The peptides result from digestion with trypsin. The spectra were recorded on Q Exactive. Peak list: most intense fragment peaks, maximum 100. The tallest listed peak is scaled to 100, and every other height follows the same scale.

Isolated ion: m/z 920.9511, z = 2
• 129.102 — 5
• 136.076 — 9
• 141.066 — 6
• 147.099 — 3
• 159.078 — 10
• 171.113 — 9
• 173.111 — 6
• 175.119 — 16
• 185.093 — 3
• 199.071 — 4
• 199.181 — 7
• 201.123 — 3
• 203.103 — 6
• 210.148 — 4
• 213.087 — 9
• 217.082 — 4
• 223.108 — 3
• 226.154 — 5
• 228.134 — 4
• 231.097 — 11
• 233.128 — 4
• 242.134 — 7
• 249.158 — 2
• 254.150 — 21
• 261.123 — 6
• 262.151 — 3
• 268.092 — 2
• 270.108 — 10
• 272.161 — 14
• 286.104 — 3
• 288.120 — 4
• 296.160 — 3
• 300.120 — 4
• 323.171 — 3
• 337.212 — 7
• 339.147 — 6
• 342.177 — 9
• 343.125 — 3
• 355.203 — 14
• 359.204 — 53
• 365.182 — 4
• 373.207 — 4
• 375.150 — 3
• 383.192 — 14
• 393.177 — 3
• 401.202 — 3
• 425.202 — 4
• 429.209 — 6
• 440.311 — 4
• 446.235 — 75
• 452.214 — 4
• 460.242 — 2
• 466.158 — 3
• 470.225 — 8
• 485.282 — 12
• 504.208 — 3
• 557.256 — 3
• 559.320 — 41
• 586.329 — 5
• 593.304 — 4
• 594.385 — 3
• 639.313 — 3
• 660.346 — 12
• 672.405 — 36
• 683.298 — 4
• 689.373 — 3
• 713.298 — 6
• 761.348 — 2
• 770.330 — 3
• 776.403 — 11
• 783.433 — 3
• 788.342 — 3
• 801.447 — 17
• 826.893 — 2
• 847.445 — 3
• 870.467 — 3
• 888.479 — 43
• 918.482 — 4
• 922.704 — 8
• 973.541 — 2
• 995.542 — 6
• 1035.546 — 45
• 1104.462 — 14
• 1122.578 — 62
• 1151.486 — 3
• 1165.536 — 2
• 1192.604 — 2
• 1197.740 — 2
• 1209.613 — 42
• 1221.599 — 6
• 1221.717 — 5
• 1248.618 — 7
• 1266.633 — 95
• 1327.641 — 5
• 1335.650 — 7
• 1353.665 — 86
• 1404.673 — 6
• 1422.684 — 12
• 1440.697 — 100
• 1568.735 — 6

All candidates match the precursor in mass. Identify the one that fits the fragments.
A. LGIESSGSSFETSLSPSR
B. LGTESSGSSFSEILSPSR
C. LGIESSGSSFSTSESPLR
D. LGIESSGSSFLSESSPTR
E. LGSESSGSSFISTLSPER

Answer: B, LGTESSGSSFSEILSPSR. b and y ions matched in the spectrum: 6 for A, 17 for B, 2 for C, 2 for D and 4 for E.

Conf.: 99%
Interpreted peaks: 171.11 -> b2; 175.12 -> y1; 185.09 -> SP internal; 199.07 -> ES-18 internal; 201.12 -> LS internal; 203.10 -> TE-28 internal; 213.09 -> TE-18 internal; 217.08 -> ES internal; 231.10 -> TE internal; 254.15 -> b3-18; 262.15 -> y2; 270.11 -> GTE-18 internal; 272.16 -> b3; 288.12 -> GTE internal; 342.18 -> y3-17; 359.20 -> y3; 373.21 -> a4; 375.15 -> GTES internal; 383.19 -> b4-18; 401.20 -> b4; 429.21 -> y4-17; 446.24 -> y4; 470.23 -> b5-18; 557.26 -> b6-18; 559.32 -> y5; 672.41 -> y6; 783.43 -> y7-18; 788.34 -> b9-18; 801.45 -> y7; 826.89 -> y16-18^2; 870.47 -> y8-18; 888.48 -> y8; 1035.55 -> y9; 1122.58 -> y10; 1151.49 -> b12-18; 1209.61 -> y11; 1248.62 -> y12-18; 1266.63 -> y12; 1335.65 -> y13-18; 1353.67 -> y13; 1422.68 -> y14-18; 1440.70 -> y14